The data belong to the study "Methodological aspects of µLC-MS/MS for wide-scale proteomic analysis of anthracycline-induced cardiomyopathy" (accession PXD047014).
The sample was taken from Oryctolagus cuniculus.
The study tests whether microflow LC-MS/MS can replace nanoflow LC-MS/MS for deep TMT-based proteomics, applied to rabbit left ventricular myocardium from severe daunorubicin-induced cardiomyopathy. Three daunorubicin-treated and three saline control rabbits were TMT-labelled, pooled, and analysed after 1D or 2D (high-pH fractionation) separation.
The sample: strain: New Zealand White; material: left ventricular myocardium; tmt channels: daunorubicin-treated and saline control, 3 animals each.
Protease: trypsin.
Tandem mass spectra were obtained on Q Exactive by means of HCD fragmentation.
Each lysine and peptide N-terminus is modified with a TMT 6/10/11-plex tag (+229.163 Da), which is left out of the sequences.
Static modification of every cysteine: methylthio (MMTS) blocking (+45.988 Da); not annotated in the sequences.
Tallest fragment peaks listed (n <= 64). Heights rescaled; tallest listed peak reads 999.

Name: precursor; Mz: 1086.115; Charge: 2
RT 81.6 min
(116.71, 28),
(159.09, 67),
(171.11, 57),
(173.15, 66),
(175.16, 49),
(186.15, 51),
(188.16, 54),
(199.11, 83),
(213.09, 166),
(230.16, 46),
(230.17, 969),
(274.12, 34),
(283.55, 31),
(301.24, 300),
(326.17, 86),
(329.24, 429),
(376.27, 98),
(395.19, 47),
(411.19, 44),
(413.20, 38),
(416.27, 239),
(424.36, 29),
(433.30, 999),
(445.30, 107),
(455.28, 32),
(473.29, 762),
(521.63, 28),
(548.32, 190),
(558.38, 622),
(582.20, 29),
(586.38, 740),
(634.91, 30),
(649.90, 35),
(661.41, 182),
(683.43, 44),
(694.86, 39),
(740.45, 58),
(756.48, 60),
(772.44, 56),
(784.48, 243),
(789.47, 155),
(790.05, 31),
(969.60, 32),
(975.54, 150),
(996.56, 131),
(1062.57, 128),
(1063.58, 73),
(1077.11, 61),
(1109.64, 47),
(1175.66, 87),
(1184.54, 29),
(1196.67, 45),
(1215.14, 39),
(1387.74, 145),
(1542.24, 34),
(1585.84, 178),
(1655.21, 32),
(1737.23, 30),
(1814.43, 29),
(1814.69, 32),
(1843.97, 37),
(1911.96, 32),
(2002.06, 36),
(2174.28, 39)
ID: VSGLPTPDLSWQLDGK (prob. 99%)
Formula: C93[13C]8H161N21[15N]2O29
Theoretical neutral mass: 2170.2040 Da
Bond coverage: 14 of 15
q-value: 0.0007
Source protein: Palladin (PALLD, A0A5F9DF02)
Location: 1204-1219
Organism: Oryctolagus cuniculus
Order not shown by the fragments: P7-D8
Peaks accounted for: {"159.09": "imm(W)", "171.11": "int. GL", "199.11": "int. PT", "213.09": "int. PD", "230.17": "intact tag", "274.12": "int. SW", "301.24": "a1", "326.17": "int. PDL", "329.24": "b1", "376.27": "y1", "411.19": "int. PTPD", "413.20": "int. PDLS", "416.27": "b2", "433.30": "y2", "445.30": "a3", "455.28": "b3-H2O", "473.29": "b3", "548.32": "y3", "558.38": "a4", "586.38": "b4", "661.41": "y4", "683.43": "b5", "756.48": "a6", "772.44": "y5-NH3", "784.48": "b6", "789.47": "y5", "975.54": "y6", "996.56": "b8", "1077.11": "precursor-H2O^2", "1109.64": "b9", "1175.66": "y8", "1196.67": "b10", "1387.74": "y10", "1585.84": "y12"}